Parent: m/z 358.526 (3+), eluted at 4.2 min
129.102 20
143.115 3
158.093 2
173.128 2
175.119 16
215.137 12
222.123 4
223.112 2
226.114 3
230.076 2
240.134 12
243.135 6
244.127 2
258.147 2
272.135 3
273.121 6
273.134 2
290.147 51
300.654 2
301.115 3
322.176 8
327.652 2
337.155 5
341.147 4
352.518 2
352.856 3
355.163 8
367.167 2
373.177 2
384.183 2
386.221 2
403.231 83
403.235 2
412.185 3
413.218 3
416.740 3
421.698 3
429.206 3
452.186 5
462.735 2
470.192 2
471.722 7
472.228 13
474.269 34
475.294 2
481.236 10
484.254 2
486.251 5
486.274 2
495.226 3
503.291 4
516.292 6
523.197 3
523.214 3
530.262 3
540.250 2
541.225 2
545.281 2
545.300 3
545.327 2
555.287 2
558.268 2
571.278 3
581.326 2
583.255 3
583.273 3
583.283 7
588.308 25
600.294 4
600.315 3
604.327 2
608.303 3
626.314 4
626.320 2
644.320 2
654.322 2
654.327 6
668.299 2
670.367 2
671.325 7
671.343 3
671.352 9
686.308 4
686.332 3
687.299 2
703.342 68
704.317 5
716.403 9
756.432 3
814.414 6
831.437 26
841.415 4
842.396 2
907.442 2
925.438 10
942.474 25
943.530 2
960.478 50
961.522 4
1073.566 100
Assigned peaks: 175.12 y1 +R, 290.15 y2 +D, 403.23 y3 +L, 474.27 y4 +A, 588.31 y5 +N, 703.34 y6 +D, 831.44 y7 +K, 960.48 y8 +E, 243.14 b2 +LE, 486.25 b4 +KD, 600.29 b5 +N, 300.65 b5++, 671.34 b6 +A, 158.09 y1-NH3, 272.14 y2-H2O, 273.12 y2-NH3, 571.28 y5-NH3, 686.31 y6-NH3, 814.41 y7-NH3, 942.47 y8-H2O, 472.23 y8-NH3++, 583.27 b5-NH3, 215.14 a2, 352.52 prec-H2O+++, 1073.57 prec, 230.08 int DN, 240.13 int EK-H2O, 258.15 int EK, 301.12 int DNA
Leading candidate: LEKDNALDR
Assignment confidence: secure
Modifications: none | Explained intensity: 68% | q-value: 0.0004 | Precursor neutral mass: 1072.556 Da | Residues whose order the peaks leave open: none

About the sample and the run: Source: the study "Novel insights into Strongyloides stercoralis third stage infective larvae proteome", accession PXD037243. Origin (species): Strongyloides stercoralis. Recorded for this sample: material: infective third-stage larvae (iL3); time: 3 days agar plate culture; extract: RapiGest SF in TEAB lysate, tryptic digest. Enzymatic digestion was performed using trypsin. MS instrument: TripleTOF 5600.